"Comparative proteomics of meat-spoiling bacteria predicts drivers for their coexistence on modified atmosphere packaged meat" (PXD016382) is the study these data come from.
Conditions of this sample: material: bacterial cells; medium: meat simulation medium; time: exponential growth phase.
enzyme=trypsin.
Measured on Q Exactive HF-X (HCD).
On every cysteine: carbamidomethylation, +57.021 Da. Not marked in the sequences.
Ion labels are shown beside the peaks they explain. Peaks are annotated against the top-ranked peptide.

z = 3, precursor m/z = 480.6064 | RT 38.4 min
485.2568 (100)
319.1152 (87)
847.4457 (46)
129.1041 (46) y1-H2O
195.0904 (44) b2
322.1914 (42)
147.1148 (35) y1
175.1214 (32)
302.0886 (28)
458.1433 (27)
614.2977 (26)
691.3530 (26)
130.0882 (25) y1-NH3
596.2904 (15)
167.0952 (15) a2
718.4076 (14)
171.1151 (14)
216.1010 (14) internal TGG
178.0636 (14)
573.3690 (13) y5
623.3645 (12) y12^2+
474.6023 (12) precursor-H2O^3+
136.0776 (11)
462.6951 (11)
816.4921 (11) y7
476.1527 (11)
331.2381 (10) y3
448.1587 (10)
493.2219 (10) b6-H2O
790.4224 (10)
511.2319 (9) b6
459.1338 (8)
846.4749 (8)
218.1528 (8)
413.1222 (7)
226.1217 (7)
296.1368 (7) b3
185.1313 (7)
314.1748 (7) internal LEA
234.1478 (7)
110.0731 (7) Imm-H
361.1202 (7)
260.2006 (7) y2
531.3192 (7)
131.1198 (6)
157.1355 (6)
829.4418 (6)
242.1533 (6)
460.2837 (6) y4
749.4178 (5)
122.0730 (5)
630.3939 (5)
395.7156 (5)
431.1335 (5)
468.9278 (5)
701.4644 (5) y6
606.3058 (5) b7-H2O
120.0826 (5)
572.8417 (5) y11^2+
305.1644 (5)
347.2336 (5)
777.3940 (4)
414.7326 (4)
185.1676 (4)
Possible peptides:
  GHTGGTIDKLEAIK (0.99)
Modifications: none | Chemical formula: C62H106N18O21 | Calculated monoisotopic mass: 1438.7780 Da | Error: +13.4 ppm | Explained intensity: 31% | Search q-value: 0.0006 | Observed mass: 1438.797 Da | Cleavage: one end was not made by the enzyme | Order not shown by the fragments: G1-H2, G4-T6